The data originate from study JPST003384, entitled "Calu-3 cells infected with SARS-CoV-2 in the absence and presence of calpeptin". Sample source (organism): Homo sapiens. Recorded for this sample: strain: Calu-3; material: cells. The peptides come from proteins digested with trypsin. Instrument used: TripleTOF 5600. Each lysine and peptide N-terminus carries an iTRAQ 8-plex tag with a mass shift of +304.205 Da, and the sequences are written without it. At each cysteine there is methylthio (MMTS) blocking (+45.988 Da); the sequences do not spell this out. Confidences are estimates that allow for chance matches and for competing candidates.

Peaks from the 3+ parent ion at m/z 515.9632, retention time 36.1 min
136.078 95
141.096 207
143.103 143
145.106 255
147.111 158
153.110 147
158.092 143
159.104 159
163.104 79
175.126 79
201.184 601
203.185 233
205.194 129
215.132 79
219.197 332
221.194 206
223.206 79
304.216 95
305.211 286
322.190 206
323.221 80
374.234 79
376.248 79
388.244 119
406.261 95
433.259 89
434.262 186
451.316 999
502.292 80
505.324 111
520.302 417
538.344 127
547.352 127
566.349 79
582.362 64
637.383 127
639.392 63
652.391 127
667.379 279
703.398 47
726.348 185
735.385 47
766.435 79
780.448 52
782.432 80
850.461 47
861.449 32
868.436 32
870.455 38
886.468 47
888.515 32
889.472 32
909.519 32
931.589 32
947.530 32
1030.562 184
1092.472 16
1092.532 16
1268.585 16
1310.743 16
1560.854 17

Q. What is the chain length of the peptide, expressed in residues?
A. 8 amino acid residues.

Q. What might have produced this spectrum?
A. TNFIEADK
Confidence: 0.99

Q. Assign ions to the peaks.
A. y(1) (451.316), y(2) (566.349), y(3) (637.383), y(4) (766.435), b(1) (406.261), b(2) (520.302), b(3) (667.379), b(4) (780.448), b(2)-H2O (502.292), tag ion (305.211)

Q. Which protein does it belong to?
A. Brefeldin A-inhibited guanine nucleotide-exchange protein 1 (ARFGEF1, Q9Y6D6), residues 72 to 79.